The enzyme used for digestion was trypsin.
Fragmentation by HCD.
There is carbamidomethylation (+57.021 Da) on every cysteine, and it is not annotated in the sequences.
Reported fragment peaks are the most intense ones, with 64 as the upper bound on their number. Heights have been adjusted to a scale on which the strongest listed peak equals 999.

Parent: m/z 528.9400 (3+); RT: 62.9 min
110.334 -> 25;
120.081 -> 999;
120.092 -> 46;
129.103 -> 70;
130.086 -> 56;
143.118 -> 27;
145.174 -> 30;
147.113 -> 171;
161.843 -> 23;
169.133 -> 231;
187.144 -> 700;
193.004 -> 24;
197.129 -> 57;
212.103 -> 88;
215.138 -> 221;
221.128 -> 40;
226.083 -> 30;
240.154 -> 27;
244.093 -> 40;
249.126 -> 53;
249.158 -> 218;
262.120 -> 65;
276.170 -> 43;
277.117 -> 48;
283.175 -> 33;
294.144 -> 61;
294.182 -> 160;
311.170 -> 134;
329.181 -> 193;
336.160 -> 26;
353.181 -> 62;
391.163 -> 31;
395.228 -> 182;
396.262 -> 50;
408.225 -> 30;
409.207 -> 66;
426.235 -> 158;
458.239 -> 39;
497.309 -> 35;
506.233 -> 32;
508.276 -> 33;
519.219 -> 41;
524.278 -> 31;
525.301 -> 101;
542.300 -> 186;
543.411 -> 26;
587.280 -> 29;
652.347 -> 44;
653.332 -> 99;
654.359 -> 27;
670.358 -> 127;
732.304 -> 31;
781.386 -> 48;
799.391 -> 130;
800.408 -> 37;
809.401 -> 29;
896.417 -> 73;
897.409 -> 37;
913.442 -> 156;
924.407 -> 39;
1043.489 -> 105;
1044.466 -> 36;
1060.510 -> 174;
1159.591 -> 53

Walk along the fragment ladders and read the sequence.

Since the precursor at m/z 528.9400 has charge 3+, its neutral mass is 1583.798 Da.

For the y series, read from the C-terminus and start from water plus a proton (19.018):
y1 147.113: +128.095 = K
y2 294.182: +147.069 = F
y3 395.228: +101.046 = T
y4 542.300: +147.072 = F
y5 670.358: +128.058 = Q
y6 799.391: +129.033 = E
y7 913.442: +114.051 = N
y8 1060.510: +147.068 = F
y9 1159.591: +99.081 = V
Final y -> MH+: 425.21 = a gap, not read here

b series read N-terminus first; origin at a proton (1.007):
b2 215.138: +214.131 = maybe L/I + T; order not shown
b3 329.181: +114.043 = N
b4 426.235: +97.054 = P
b5 525.301: +99.066 = V

Reading, N- to C-terminus: {214.131}NPVFNEQFTFK (unresolved stretches are given as masses).

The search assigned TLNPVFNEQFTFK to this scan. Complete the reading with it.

214.131 Da is TL, whose residues add up to 214.132.
Whole peptide: calculated 1583.798 Da, measured 1583.798.

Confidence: firm
Matched peaks:
imm(F) 120.081
a(2) 187.144
b(2) 215.138
b(3) 329.181
y(4) 542.300
y(3) 395.228
y(8) 1060.510
y(1) 147.113
y(2) 294.182
b(4) 426.235
y(7) 913.442
b(3)-H2O 311.170
y(6) 799.391
y(5) 670.358
y(8)-NH3 1043.489
b(5) 525.301
y(5)-NH3 653.332
internal NP 212.103
y(7)-NH3 896.417
y(1)-H2O 129.103
b(4)-NH3 409.207
internal FN 262.120
b(2)-H2O 197.129
y(1)-NH3 130.086
y(9) 1159.591
y(6)-H2O 781.386
y(5)-H2O 652.347
y(2)-H2O 276.170
internal FNEQ 519.219
internal NE 244.093
internal NPVF 458.239
a(5) 497.309
b(5)-NH3 508.276
internal FNE 391.163
y(4)-H2O 524.278
b(4)-H2O 408.225
internal NE-H2O 226.083
internal PVFNE 587.280
b(6)-H2O 654.359